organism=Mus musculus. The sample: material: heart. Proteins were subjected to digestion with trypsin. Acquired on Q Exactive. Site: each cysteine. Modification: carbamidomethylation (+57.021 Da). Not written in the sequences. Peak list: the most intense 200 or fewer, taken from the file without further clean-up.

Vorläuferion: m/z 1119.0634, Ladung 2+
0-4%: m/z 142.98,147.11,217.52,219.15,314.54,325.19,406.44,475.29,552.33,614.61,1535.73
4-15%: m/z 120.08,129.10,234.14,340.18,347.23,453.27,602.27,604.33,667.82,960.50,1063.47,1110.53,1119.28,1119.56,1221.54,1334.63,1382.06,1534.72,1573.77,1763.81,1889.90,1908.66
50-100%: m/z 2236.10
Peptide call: AMDFDRDVLSALAEVEQLSK
Confidence in the match: confident
Other candidates: none
Mods: none | Calculated mass: 2236.1045 Da | Cleavages seen: 10 of 19 | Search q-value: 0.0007 | Organism: Mus musculus | Precursor neutral mass: 2236.112 Da | Order not fixed by the main ion series: A1-D3, F4-L9, S10-A11, A13-E14
Ion assignments: 147.11 -> y(1), 234.14 -> y(2), 347.23 -> y(3), 475.29 -> y(4), 604.33 -> y(5), 960.50 -> y(17)²⁺, 1063.47 -> b(9), 1221.54 -> b(11), 1334.63 -> b(12), 667.82 -> b(12)²⁺, 1534.72 -> b(14), 129.10 -> y(1)-H2O, 602.27 -> b(11)-H2O²⁺, 1110.53 -> precursor-NH3²⁺, 120.08 -> immonium F, 1535.73 -> b(14) iso1